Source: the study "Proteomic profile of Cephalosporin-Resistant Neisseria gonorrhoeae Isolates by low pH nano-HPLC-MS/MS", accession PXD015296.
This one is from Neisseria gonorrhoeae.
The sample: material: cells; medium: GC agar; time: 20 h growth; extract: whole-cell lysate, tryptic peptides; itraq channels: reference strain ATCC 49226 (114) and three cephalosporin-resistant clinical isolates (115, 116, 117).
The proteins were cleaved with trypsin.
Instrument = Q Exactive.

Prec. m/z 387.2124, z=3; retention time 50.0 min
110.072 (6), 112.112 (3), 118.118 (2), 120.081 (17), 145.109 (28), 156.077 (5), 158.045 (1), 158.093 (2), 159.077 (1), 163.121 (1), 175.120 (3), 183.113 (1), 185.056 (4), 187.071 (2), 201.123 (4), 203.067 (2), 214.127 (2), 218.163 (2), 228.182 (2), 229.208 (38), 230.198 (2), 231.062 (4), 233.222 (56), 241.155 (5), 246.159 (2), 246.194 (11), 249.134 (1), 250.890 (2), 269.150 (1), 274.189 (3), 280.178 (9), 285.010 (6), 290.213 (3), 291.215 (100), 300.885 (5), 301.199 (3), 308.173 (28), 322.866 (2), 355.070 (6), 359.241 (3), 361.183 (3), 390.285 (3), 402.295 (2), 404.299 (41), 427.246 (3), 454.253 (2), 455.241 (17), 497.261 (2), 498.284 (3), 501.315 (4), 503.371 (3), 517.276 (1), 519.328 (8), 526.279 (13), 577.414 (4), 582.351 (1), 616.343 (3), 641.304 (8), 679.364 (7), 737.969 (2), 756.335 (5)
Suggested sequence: [iTRAQ4plex]-YFAN[Deamidated]DLK[iTRAQ4plex], probability 99%
Calculated mass: 1158.6165 Da
Precursor error: -0.9 ppm
Bonds covered: 6 of 6
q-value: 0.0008
Order taken from the database: none
Interpreted peaks: 291.215 is y1 | 404.299 is y2 | 308.173 is b1 | 145.109 is cleaved tag | 455.241 is b2 | 120.081 is immonium F | 526.279 is b3 | 280.178 is a1 | 641.304 is b4 | 519.328 is y3 | 756.335 is b5 | 501.315 is y3-18 | 231.062 is int(N[Deamidated]D) | 427.246 is a2 | 498.284 is a3 | 274.189 is y1-17 | 616.343 is y4-18 | 187.071 is int(AN[Deamidated]) | 203.067 is int(N[Deamidated]D-28) | 159.077 is int(AN[Deamidated]-28)